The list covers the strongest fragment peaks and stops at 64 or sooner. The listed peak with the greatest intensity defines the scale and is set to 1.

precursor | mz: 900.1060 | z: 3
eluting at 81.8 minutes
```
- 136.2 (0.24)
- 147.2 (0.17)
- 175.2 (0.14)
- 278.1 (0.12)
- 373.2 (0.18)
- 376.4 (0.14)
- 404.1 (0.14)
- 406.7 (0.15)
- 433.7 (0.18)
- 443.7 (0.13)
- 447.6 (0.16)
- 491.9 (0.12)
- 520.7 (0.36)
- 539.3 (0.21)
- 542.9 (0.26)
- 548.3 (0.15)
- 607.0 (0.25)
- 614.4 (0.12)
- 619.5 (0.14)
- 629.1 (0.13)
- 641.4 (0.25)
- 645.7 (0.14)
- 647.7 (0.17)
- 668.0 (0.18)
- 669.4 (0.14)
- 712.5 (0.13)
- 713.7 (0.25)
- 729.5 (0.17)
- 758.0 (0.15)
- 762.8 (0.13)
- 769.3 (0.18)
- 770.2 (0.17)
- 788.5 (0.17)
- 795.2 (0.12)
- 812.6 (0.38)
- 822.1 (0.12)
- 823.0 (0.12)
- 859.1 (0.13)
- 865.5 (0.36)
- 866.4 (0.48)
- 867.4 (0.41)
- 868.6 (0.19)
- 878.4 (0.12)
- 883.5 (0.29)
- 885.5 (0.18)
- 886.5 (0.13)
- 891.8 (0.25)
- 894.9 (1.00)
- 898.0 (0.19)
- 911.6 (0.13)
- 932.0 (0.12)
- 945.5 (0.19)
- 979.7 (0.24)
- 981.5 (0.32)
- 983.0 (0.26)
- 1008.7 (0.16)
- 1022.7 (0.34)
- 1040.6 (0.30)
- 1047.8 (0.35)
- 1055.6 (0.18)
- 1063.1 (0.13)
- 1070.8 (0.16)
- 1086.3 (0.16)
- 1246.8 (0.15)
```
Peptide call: AEATKSPLIELTYNWDPETYSGGR, 90%
Modifications: none | Chemical formula: C120H180N30O41 | Theoretical neutral mass: 2697.2922 Da | Precursor error: +1.5 ppm | Cleavages seen: 9 of 23 | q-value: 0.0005 | Species: Methylorubrum extorquens | Precursor neutral mass: 2697.296 Da | Order taken from the database: A1-T4, K5-I9, L11-Y13, N14-W15, E18-T19, Y20-G23
Peak annotations: 136.2 -> imm Y, 175.2 -> y_1, 373.2 -> b_4, 520.7 -> b_10(2+), 539.3 -> y_5, 641.4 -> y_11(2+), 769.3 -> y_7, 866.4 -> y_8, 883.5 -> a_9, 885.5 -> y_15-H2O(2+), 911.6 -> b_9, 981.5 -> y_9, 1040.6 -> b_10

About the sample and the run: The sample was sourced from Methylorubrum extorquens PA1. Sample conditions: strain: PA1; material: bacterial cells; setting: in planta (Arabidopsis thaliana phyllosphere). The protease here was trypsin. How were the spectra acquired? On Orbitrap Fusion, using HCD. Fragment m/z values are accurate only to about 0.5.